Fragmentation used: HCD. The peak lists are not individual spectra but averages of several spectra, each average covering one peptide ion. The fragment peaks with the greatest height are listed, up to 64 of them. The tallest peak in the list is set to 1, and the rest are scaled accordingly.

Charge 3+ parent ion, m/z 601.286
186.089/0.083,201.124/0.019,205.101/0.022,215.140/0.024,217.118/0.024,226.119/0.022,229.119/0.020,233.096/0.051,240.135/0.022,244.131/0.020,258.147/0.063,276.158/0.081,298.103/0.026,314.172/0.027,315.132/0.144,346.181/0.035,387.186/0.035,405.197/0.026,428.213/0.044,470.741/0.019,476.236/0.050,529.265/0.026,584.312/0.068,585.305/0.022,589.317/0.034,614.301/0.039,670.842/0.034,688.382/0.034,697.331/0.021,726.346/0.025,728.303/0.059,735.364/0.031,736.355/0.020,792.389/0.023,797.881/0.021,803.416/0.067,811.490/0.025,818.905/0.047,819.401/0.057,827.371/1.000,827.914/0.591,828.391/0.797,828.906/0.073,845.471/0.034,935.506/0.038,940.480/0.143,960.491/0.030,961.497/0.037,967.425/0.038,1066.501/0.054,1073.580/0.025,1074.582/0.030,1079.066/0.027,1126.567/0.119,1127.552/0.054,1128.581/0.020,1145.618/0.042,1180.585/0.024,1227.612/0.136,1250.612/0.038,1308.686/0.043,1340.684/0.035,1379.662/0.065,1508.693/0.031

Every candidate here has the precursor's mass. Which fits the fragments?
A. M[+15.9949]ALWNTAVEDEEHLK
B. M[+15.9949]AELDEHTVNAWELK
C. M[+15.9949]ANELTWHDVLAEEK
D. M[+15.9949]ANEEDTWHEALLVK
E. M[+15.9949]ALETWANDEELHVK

Candidate C. How many b and y ions does each candidate match? 3 for A, 4 for B, 17 for C, 6 for D and 4 for E.

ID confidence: almost certain, 99%
Annotation:
internal-AN 186.09
internal-LT 215.14
y2-H2O 258.15
y2 276.16
internal-LAE 314.17
internal-ANE 315.13
y3-H2O 387.19
y3 405.20
internal-ANEL 428.21
y8²⁺ 470.74
y4 476.24
y5 589.32
y10²⁺ 614.30
y11²⁺ 670.84
y6 688.38
y12-H2O²⁺ 726.35
y12²⁺ 735.36
y13²⁺ 792.39
y7 803.42
y14-H2O²⁺ 818.91
y14-NH3²⁺ 819.40
y14²⁺ 827.91
b14²⁺ 828.39
b14²⁺ 13C 828.91
y8 940.48
y9 1126.57
y9 13C 1127.55
y10 1227.61
y11 1340.68
b12-H2O 1379.66
b13-H2O 1508.69